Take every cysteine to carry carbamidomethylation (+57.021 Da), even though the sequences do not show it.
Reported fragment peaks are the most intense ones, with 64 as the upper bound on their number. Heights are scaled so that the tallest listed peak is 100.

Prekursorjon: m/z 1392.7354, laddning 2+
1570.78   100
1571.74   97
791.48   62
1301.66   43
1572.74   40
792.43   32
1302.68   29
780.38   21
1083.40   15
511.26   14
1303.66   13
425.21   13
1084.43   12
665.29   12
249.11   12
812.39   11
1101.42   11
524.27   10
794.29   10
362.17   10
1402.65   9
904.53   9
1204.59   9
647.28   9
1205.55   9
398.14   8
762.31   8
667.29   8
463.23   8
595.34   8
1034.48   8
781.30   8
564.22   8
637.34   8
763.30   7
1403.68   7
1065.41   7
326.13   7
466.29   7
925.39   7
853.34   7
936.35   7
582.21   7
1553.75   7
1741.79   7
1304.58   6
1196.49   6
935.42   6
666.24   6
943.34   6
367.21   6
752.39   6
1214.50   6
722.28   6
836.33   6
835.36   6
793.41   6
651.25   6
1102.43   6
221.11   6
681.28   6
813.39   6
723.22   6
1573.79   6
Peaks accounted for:
y3 +VLK(+8)	367.21
y4 +V	466.29
y5 +E	595.34
y7 +PV	791.48
y8 +I	904.53
y11 +GNE	1204.59
y12 +P	1301.66
y13 +T	1402.65
y15 +PA	1570.78
b2 +TF	249.11
b3 +I	362.17
b4 +T	463.23
b6 +SD	665.29
b7 +F	812.39
b8 +M	943.34
b10 +TG	1101.42
b11 +I	1214.50
y15-NH3	1553.75
b6-H2O	647.28
b7-H2O	794.29
b8-H2O	925.39
b10-H2O	1083.40
b11-H2O	1196.49
a2	221.11
a6	637.34
b6 13C	666.24
y7 13C	792.43
b7 13C	813.39
b10-H2O 13C	1084.43
b10 13C	1102.43
y12 13C	1302.68
y13 13C	1403.68
y15 13C	1571.74
Best hit: TFITSDFMTGIPATPGNEIPVEVVLK(+8) [99%]
Mods: a heavy SILAC label on K26
Formula: C121[13C]6H202N26[15N]2O39S
Mass error: +0.6 ppm
Intensity explained: 68%
Protein: GMP synthase [glutamine-hydrolyzing] (GMPS, P49915)
Organism: Homo sapiens

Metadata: The sample derives from Homo sapiens. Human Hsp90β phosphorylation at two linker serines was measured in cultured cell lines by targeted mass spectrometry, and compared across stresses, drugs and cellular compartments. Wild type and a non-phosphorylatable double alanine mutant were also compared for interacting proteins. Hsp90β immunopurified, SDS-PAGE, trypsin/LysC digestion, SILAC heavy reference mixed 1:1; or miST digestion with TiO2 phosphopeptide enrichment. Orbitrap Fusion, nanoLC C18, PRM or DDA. Spectrometer: Orbitrap Fusion. Expect fragment mass errors of up to 0.5 m/z.